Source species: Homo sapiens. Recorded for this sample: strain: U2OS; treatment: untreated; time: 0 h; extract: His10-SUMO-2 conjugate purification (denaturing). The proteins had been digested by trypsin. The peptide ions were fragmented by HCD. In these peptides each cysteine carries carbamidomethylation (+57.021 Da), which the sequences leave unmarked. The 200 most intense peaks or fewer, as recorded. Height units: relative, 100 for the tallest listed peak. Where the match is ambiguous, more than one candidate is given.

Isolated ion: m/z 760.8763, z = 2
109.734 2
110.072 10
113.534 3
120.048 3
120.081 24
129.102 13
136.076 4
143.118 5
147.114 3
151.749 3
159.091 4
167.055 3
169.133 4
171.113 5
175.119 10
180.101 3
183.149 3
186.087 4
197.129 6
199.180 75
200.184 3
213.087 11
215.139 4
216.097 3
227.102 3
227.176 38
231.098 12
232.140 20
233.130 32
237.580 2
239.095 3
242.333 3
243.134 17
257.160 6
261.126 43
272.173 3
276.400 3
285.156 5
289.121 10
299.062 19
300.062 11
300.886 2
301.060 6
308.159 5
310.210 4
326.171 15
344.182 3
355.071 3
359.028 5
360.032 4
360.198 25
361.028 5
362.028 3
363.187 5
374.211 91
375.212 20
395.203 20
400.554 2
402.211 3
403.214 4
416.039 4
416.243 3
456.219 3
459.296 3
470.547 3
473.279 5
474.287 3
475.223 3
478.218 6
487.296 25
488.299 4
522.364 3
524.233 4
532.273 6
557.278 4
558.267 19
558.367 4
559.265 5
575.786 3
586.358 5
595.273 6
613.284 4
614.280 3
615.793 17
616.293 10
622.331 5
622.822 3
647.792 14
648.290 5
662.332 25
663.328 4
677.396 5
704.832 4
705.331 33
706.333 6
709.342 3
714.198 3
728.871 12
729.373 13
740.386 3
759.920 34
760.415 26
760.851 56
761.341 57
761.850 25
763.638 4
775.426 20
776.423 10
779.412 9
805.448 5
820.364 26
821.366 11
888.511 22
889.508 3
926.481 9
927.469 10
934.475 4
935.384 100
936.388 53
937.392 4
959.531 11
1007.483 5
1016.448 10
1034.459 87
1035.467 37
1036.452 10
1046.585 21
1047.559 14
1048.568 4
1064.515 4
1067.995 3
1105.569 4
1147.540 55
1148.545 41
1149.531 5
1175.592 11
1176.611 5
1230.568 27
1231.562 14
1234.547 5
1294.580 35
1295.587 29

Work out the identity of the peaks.
175.119 = y1 +R; 232.140 = y2 +G; 395.203 = y3 +Y; 558.267 = y4 +Y; 705.331 = y5 +F; 820.364 = y6 +D; 935.384 = y7 +D; 1034.459 = y8 +V; 1147.540 = y9 +L; 1294.580 = y10 +M(+15.99); 647.792 = y10^2; 227.176 = b2 +LI; 374.211 = b3 +M(+15.99); 487.296 = b4 +L; 586.358 = b5 +V; 1016.448 = y8-H2O; 615.793 = y10-CH4SO^2; 310.210 = b3-CH4SO; 522.364 = b5-CH4SO; 199.180 = a2; 558.367 = a5; 233.130 = internal IM(+15.99)-CO; 261.126 = internal IM(+15.99); 360.198 = internal M(+15.99)LV; 473.279 = internal IM(+15.99)LV; 475.223 = internal M(+15.99)LVD; 120.081 = immonium F; 136.076 = immonium Y; 200.184 = a2+i; 375.212 = b3+i; 474.287 = internal IM(+15.99)LV+i; 488.299 = b4+i; 559.265 = y4+i; 616.293 = y10-CH4SO^2+i; 648.290 = y10^2+i; 706.333 = y5+i; 821.366 = y6+i; 936.388 = y7+i; 937.392 = y7+2i; 1035.467 = y8+i; 1148.545 = y9+i; 1295.587 = y10+i

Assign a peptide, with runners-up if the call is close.
- LIM(+15.99)LVDDFYYGR (secure)

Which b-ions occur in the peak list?
b2, b3, b4 and b5.

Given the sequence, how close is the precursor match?
Theory gives m/z 760.8763; the error is then 0.0 ppm.